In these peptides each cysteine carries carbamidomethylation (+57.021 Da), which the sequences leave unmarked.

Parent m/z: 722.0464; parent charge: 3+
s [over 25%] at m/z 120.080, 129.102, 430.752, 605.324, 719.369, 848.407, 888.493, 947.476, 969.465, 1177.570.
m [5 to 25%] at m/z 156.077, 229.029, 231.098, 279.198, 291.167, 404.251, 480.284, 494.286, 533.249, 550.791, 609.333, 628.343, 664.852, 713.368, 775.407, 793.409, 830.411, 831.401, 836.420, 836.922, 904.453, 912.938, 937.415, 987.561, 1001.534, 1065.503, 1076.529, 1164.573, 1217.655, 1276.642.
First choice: KQKGADFLVTEVENGGSLGSK
Confidence in the match: 0.99
Chemical formula: C93H154N26O33
Share of listed intensity explained: 63%
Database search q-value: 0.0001
Protein: Pyruvate kinase PKM (PKM, P14618)
Taxon: Homo sapiens
Identified fragments:
m/z 120.080: b2-H2O(2+)
m/z 129.102: y1-H2O
m/z 231.098: internal-TE
m/z 291.167: y3
m/z 404.251: y4
m/z 494.286: b9(2+)
m/z 605.324: y7
m/z 609.333: b11(2+)
m/z 628.343: b6
m/z 719.369: y8
m/z 775.407: b7
m/z 830.411: y9-H2O
m/z 848.407: y9
m/z 888.493: b8
m/z 947.476: y10
m/z 987.561: b9
m/z 1076.529: y11
m/z 1177.570: y12
m/z 1217.655: b11
m/z 1276.642: y13

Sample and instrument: Derived from Homo sapiens. The sample: material: frontal cortex; clinical group: Alzheimer's disease. Cleaved with Lys-N. Instrument: Orbitrap Eclipse, HCD.